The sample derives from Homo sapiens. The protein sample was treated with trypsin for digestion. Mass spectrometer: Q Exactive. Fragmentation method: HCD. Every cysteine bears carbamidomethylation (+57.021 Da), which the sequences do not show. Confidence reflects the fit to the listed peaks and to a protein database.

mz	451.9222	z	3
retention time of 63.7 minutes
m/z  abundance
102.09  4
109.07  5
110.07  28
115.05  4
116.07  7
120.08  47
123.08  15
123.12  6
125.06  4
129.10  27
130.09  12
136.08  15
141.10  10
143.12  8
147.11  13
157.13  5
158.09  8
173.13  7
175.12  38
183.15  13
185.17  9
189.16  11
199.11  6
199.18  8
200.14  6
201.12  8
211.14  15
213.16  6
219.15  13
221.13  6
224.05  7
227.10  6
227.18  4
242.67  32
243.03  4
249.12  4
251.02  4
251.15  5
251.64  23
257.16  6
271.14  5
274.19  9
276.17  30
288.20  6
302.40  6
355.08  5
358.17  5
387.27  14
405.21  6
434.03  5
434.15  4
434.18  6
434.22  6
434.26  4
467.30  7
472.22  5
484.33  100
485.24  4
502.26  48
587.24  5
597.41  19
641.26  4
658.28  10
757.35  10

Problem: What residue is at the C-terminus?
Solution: R, that is, arginine.

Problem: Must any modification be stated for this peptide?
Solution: Yes. Mods: a diglycine remnant of ubiquitin on K2.

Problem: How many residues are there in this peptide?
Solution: Residues: 11.

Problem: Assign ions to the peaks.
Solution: y1 +R at 175.12, y2 +V at 274.19, y3 +L at 387.27, y4 +P at 484.33, y4^2+ at 242.67, y5 +L at 597.41, b2 +DK[+114.0429] at 358.17, b3 +N at 472.22, b4 +D at 587.24, b5 +A at 658.28, b6 +V at 757.35, y1-17 at 158.09, y2-17 at 257.16, y4-17 at 467.30, b5-17 at 641.26

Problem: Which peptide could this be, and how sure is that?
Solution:
- DK[+114.0429]NDAVLPLVR (confident)

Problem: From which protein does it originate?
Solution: Ras GTPase-activating protein 2 (RASA2, Q15283), residues 356 to 366.

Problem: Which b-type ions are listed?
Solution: b2, b3, b4, b5 and b6.

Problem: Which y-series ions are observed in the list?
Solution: y1, y2, y3, y4 and y5.

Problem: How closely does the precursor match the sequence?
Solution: The expected m/z is 451.9210, making the error +2.6 ppm.